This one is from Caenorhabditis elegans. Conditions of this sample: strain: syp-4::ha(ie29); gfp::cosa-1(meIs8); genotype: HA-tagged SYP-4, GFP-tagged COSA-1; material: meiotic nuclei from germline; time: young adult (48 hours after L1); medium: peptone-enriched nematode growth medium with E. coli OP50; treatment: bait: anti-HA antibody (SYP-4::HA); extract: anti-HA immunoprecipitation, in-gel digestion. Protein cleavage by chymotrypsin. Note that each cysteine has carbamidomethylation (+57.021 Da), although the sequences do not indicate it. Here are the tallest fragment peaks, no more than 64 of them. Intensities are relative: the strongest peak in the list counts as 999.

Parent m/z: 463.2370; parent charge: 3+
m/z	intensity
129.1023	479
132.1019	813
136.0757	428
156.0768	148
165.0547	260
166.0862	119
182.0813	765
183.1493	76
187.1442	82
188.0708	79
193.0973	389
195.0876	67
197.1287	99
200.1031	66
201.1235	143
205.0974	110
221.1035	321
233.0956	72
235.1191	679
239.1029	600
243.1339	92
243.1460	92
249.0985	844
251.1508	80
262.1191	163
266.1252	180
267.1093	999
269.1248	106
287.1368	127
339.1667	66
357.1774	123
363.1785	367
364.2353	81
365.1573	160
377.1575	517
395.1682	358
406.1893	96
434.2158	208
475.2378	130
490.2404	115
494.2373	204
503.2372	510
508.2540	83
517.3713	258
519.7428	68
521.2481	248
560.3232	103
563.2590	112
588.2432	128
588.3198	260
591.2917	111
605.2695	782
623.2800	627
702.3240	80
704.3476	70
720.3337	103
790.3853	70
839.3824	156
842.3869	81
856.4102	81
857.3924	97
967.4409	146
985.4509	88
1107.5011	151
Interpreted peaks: 132.1019 (y1); 249.0985 (b2-H2O); 267.1093 (b2); 269.1248 (int QAS-H2O); 287.1368 (int QAS); 357.1774 (int QLD); 363.1785 (int PHQ); 377.1575 (b3-H2O); 395.1682 (b3); 434.2158 (int PHQA); 490.2404 (b4-H2O); 494.2373 (int HQLD); 508.2540 (b4); 519.7428 (b9-H2O²⁺); 521.2481 (int PHQAS); 563.2590 (b10-H2O²⁺); 605.2695 (b5-H2O); 623.2800 (b5); 702.3240 (b6-H2O); 720.3337 (b6); 839.3824 (b7-H2O); 857.3924 (b7); 967.4409 (b8-H2O); 985.4509 (b8)
Putative peptide: EHQLDPHQASIL
Estimated confidence: very strong, 99%
Modifications: none | Formula: C60H94N18O20 | Mass error: -0.0 ppm | Intensity explained: 48% | Cleavages seen: 8 of 11 | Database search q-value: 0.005 | Protein: La-related protein 1 (larp-1, D5MCN2) | Taxon: Caenorhabditis elegans | Precursor neutral mass: 1386.689 Da